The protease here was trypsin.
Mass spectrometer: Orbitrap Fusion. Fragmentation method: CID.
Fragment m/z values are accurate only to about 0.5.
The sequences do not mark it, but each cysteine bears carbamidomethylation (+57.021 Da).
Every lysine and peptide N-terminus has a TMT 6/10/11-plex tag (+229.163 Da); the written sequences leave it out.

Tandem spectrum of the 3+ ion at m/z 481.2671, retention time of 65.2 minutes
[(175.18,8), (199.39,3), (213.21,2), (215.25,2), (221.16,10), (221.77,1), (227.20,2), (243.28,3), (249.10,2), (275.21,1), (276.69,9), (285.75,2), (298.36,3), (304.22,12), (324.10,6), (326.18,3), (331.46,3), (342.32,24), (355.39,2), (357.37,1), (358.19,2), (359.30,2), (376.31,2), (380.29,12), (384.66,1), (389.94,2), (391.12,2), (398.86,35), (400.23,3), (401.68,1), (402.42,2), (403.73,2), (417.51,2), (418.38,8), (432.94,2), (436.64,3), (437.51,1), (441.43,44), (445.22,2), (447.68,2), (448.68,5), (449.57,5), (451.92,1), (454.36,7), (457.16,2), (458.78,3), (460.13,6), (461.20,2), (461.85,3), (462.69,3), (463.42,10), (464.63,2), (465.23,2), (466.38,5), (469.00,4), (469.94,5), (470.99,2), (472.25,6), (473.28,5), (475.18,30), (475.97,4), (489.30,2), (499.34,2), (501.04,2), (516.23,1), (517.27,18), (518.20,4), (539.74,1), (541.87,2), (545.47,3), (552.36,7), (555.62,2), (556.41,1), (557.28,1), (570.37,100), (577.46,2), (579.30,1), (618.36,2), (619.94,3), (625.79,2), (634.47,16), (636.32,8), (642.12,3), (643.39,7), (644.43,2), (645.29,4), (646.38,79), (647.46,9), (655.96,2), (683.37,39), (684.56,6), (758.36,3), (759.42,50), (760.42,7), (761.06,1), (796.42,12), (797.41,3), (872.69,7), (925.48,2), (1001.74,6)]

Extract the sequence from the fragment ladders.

From precursor m/z 481.2671 and charge 3+, the neutral mass comes to 1440.779 Da.

y series, read from the C-terminus, starting from water plus a proton (19.018):
y1 175.18: +156.16 = R
y2 304.22: +129.04 = E
y3 441.43: +137.21 = H
y4 570.37: +128.94 = E
y5 683.37: +113.00 = L/I
y6 796.42: +113.05 = L/I
Interval from the last y ion to the full peptide (MH+): 645.37 = a stretch of undetermined residues

b series, read from the N-terminus, beginning at a proton (1.007):
b2 418.38: +417.37 = possibly G + M, or S + T, after taking off the terminal +229.16 (order not shown)
b3 517.27: +98.89 = V
b4 646.38: +129.11 = E
b5 759.42: +113.04 = L/I
b6 872.69: +113.27 = L/I
b7 1001.74: +129.05 = E
Last b ion to whole peptide (MH+, less water): 422.04 = a stretch of undetermined residues

Combined: (417.37 Da)VELLEHER. These steps give only the mass of each gap. Any L could be I.

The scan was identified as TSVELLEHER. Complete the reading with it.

Gap 417.37 -> [TMT6plex]-TS (417.243)
Calculated mass 1440.778 Da; observed 1440.779 Da.

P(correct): 0.99
Fragment assignments: 175.18: y1, 221.16: y3++, 304.22: y2, 342.32: y5++ or y8+++, 380.29: b5++, 398.86: y6++, 418.38: b2, 441.43: y3, 463.42: y7++, 499.34: b3-H2O, 517.27: b3, 518.20: b3 13C, 570.37: y4, 634.47: b9++, 646.38: b4, 647.46: b4 13C, 683.37: y5, 684.56: y5 13C, 759.42: b5, 760.42: b5 13C, 796.42: y6, 797.41: y6 13C, 872.69: b6, 1001.74: b7